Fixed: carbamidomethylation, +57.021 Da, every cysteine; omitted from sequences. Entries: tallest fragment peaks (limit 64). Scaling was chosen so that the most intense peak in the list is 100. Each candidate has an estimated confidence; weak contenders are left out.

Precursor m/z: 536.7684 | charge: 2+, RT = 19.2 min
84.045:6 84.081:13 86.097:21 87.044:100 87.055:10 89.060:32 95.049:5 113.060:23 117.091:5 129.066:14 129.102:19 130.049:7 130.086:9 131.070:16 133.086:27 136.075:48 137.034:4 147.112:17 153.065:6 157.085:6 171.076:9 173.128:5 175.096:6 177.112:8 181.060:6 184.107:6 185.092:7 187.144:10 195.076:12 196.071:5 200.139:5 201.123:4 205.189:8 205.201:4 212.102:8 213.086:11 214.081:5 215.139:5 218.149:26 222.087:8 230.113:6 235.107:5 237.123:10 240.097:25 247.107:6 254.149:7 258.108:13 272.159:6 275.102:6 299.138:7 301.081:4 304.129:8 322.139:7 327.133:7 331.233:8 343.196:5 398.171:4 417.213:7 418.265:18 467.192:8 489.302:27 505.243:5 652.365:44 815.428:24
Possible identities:
1. (+42.01)-NTYYASIAK	85%
Modified residues: acetylation on the N-terminus | Chemical formula: C49H73N11O16 | Calculated mass: 1071.5237 Da | Precursor mass error: -1.3 ppm | Share of listed intensity explained: 48% | Backbone bonds with an ion: 7 of 8 | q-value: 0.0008 | Protein's organism: Mus musculus | Neutral mass: 1071.522 Da
Peak assignments:
mz,ion
84.08,imm K-NH3
86.10,imm L/I
87.06,imm N
129.07,a1
129.10,y1-H2O
130.09,y1-NH3
136.08,imm Y
147.11,y1
200.14,y2-H2O
201.12,y2-NH3
218.15,y2
230.11,a2
240.10,b2-H2O
254.15,int ASI-H2O
258.11,b2
272.16,int ASI
304.13,int YAS-H2O
322.14,int YAS
331.23,y3
343.20,int ASIA
398.17,int YYA
418.27,y4
489.30,y5
652.37,y6
815.43,y7

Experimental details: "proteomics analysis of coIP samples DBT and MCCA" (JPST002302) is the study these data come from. Taxon: Mus musculus. Conditions of this sample: genotype: wild type; treatment: IgG control pull-down. The proteins were cleaved with trypsin. Acquisition details: instrument Q Exactive, fragmentation HCD.